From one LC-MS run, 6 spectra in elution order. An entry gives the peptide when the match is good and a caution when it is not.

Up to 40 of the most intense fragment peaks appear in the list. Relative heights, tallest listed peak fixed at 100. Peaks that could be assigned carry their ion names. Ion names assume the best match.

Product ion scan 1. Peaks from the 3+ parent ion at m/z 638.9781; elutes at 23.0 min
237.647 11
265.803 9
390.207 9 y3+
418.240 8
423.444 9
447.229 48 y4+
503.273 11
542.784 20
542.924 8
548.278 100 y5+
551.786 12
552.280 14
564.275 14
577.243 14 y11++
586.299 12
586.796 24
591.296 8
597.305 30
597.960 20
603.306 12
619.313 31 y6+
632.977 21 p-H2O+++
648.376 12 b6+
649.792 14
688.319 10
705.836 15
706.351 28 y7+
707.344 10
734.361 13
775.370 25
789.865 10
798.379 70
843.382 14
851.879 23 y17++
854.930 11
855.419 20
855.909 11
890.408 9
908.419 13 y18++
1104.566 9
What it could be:
1) VLGQLHGGP[Oxidation]SSC[Carbamidomethyl]SATGTNR - 65%

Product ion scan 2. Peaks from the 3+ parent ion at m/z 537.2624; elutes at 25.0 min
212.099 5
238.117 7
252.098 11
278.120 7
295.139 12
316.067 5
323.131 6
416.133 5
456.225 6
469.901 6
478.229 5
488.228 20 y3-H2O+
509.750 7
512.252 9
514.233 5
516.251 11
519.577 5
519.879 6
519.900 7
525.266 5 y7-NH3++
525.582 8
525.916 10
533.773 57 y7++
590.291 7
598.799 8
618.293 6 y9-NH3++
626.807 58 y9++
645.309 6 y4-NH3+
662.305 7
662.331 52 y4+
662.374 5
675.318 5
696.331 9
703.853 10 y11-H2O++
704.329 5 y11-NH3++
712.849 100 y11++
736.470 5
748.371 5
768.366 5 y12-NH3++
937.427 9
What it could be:
1) GQTAGELYQRW[Oxidation]ER - 30%

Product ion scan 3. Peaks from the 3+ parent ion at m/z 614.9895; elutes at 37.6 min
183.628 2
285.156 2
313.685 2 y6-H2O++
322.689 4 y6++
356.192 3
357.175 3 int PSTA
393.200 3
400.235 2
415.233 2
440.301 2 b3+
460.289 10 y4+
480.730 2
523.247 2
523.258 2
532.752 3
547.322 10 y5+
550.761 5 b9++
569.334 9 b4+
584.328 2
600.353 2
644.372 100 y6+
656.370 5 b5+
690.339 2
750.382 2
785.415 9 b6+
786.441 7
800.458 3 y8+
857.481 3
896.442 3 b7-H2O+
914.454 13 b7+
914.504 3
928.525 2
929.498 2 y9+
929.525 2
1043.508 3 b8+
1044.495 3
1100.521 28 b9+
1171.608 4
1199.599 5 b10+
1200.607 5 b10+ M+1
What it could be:
1) [Carbamidomethyl]-IRLESEEEGVPSTAIR - 60%

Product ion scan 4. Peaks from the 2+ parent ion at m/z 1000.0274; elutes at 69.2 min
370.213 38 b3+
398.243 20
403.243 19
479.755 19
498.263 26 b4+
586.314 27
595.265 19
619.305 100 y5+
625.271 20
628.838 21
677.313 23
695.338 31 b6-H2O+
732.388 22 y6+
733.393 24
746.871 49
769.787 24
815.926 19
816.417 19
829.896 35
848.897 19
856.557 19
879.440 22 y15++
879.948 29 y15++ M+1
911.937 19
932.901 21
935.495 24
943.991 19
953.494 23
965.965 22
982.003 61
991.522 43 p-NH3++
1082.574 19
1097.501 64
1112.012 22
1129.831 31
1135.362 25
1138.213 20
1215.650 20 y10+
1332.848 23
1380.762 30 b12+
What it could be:
1) [Carbamidomethyl]-LAQQSQALQELISELDR - 40%

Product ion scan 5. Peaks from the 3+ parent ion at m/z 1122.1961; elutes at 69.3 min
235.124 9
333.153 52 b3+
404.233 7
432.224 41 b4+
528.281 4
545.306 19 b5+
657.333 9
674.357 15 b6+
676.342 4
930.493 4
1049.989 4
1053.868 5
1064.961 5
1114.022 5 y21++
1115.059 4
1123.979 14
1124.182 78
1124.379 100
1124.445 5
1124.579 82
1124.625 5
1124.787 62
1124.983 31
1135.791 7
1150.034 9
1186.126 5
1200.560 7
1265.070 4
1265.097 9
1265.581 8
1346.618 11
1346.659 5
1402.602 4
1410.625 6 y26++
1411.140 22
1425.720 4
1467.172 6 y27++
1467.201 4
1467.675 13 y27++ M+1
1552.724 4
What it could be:
1) [Carbamidomethyl]-GFAVLEYETAEMAEEAQQQADGLSLGGSHLR - 35%

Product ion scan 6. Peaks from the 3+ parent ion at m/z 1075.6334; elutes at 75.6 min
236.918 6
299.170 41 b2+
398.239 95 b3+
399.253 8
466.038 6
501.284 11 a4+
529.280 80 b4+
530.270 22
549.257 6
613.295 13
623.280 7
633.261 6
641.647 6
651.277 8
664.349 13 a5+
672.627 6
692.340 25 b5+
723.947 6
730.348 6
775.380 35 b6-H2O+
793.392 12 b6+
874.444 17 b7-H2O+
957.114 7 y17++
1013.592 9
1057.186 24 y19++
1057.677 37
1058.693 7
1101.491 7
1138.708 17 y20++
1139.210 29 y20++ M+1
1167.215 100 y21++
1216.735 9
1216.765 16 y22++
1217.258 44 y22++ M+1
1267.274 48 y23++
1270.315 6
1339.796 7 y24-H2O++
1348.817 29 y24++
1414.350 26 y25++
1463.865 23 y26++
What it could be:
1) [Carbamidomethyl]-LQVMYTVGYSLSLATLLLALLILSLFRR - 40%

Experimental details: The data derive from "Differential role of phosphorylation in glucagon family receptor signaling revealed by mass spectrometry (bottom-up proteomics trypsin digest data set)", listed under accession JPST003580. organism=Homo sapiens. Conditions of this sample: strain: FreeStyle 293-F; material: cells; treatment: vehicle (DMSO); time: 10 min. Cleaved with trypsin.